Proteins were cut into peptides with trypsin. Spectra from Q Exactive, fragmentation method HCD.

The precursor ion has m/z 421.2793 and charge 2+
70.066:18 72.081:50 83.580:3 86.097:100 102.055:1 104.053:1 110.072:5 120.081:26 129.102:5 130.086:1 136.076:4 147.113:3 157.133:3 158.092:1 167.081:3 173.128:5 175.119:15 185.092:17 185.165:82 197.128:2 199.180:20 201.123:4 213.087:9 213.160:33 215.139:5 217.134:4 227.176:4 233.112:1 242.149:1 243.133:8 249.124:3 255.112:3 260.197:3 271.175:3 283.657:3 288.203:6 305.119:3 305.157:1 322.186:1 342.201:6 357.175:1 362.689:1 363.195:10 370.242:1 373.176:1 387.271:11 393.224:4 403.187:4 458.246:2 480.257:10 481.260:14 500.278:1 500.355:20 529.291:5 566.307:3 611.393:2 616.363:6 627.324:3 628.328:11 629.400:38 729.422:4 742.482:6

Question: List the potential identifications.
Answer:
* VLEIVLR [99%]

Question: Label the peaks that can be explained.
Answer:
m/z 175.119: y1
m/z 288.203: y2
m/z 387.271: y3
m/z 500.355: y4
m/z 629.400: y5
m/z 742.482: y6
m/z 213.160: b2
m/z 342.201: b3
m/z 158.092: y1-NH3
m/z 271.175: y2-NH3
m/z 370.242: y3-NH3
m/z 611.393: y5-H2O
m/z 185.165: a2
m/z 215.139: LE-CO internal
m/z 243.133: LE internal
m/z 72.081: Imm-V
m/z 86.097: Imm-L/I
m/z 102.055: Imm-E

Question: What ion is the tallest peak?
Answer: It is Imm-L/I at m/z 86.097: the immonium ion of leucine or isoleucine.